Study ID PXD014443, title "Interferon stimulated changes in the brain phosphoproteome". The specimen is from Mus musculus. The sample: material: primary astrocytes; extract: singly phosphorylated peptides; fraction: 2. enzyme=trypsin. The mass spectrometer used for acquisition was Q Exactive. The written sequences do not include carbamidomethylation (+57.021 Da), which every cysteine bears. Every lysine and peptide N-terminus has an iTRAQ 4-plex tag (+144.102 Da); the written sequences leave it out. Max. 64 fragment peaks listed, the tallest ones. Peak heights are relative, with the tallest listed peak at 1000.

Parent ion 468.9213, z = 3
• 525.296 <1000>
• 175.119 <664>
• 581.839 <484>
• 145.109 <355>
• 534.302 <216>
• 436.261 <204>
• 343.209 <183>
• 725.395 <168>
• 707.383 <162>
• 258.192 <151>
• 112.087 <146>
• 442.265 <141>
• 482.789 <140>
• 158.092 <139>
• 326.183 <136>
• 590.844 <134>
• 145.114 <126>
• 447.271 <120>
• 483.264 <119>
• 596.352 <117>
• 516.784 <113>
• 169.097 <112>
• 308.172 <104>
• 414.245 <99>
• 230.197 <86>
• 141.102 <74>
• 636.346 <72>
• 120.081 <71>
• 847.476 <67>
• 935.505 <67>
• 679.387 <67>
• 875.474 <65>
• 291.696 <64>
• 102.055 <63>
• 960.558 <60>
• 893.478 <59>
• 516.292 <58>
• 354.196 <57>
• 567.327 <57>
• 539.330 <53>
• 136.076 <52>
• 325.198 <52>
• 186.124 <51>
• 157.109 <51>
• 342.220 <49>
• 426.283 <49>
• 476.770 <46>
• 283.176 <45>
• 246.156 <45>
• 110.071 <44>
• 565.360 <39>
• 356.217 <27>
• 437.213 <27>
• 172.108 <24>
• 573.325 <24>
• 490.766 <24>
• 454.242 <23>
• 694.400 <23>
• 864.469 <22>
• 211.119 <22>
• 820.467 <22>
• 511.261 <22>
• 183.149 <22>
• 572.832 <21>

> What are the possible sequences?
LPARELS(ph)APAR
Certainty: high, 99%
Lower-ranked matches: -

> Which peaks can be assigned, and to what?
y1 +R: 175.119
y2 +A: 246.156
y3 +P: 343.209
y3++: 172.108
y4 +A: 414.245
b1 +L: 258.192
b3 +PA: 426.283
b4++ +R: 291.696
b5++ +E: 356.217
y1-H2O: 157.109
y1-NH3: 158.092
y3-H2O: 325.198
y3-NH3: 326.183
y5-H3PO4: 483.264
y6-H3PO4: 596.352
y7-H3PO4: 725.395
y9-H3PO4++: 476.770
y10-H3PO4++: 525.296
b4-NH3: 565.360
b5-NH3: 694.400
b7-H3PO4++: 447.271
b8-H3PO4++: 482.789
a1: 230.197
precursor-H3PO4+++: 436.261
internal PA-CO: 141.102
internal PA: 169.097
internal PARE: 454.242
internal PAREL: 567.327
E immonium: 102.055
R-NH3 immonium: 112.087
cleaved tag: 145.109